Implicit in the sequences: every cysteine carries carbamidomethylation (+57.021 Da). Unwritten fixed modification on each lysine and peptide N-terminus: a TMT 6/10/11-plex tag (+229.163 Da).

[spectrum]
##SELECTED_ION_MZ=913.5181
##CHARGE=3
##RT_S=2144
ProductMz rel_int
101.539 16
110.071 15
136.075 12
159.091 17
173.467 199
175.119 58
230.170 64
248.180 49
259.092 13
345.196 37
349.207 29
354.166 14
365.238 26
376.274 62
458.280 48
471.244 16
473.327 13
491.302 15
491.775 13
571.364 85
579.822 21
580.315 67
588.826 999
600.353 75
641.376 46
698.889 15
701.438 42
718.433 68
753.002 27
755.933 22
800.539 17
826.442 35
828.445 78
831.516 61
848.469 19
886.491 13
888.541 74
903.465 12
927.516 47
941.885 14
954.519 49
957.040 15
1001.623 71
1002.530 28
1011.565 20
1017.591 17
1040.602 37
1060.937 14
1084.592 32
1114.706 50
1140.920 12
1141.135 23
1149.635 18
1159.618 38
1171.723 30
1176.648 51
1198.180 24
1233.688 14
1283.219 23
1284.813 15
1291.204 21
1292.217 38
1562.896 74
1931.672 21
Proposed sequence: DLIFLGLIGLYDPPRPESAPAVR [99%]
Formula: C125[13C]4H205N30[15N]O34; Precursor mass error: -1.6 ppm; Share of listed intensity explained: 63%; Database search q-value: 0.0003; From protein: P-type Na(+) transporter (CTHT_0049790, G0SBC9); Protein positions: 630-652; Precursor neutral mass: 2737.532 Da
Matched peaks:
Y immonium 136.075
y1 175.119
whole tag 230.170
b1 345.196
b2 458.280
y9^2 491.775
b3 571.364
y11-18^2 579.822
y11-17^2 580.315
y11^2 588.826
b4 718.433
y8 826.442
b5 831.516
b6 888.541
y18^2 954.519
b7 1001.623
y20^2 1084.592
b8 1114.706
y21^2 1141.135
y11-17 1159.618
b9 1171.723
y11 1176.648
b10 1284.813
b12 1562.896

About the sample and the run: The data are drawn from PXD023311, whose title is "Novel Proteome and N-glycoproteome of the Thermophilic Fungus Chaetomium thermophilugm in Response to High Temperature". The biological material was derived from Thermochaetoides thermophila. Enzyme used for proteolysis: trypsin. Tandem mass spectra were obtained on Q Exactive Plus by means of HCD fragmentation.